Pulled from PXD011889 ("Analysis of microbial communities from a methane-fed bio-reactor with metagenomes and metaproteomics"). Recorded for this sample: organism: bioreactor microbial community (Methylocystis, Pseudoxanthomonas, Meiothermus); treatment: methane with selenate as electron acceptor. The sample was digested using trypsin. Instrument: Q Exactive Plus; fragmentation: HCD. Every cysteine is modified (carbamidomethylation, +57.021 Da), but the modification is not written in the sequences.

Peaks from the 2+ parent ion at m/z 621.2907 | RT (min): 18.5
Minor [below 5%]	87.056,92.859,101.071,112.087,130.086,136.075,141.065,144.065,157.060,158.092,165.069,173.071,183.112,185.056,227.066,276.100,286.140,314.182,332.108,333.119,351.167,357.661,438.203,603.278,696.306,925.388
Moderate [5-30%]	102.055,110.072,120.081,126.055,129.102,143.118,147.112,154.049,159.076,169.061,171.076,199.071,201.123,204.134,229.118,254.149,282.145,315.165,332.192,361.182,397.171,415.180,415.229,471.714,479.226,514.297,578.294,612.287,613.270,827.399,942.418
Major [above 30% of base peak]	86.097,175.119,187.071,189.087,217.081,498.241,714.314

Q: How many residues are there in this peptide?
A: Length: 11 residues.

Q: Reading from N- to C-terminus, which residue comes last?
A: R, that is, arginine.

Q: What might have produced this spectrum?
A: EGLDITDHGER (near certain)

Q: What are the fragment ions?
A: {"y1 +R": 175.119, "y3 +GE": 361.182, "y4 +H": 498.241, "y5 +D": 613.270, "y6 +T": 714.314, "y6 2+": 357.661, "y7 +I": 827.399, "y8 +D": 942.418, "y8 2+": 471.714, "b2 +EG": 187.071, "b4 +LD": 415.180, "y1-NH3": 158.092, "y6-H2O": 696.306, "b2-H2O": 169.061, "b3-H2O": 282.145, "b4-H2O": 397.171, "a1": 102.055, "a2": 159.076, "precursor-H2O 2+": 612.287, "internal-TD-CO": 189.087, "internal-TD-H2O": 199.071, "internal-LD-CO": 201.123, "internal-TD": 217.081, "internal-LD": 229.118, "internal-GLD": 286.140, "imm. L/I": 86.097, "imm. H": 110.072, "imm. R-NH3": 112.087}

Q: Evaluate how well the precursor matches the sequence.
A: Compared with the calculated m/z (621.2915), the error amounts to -1.2 ppm.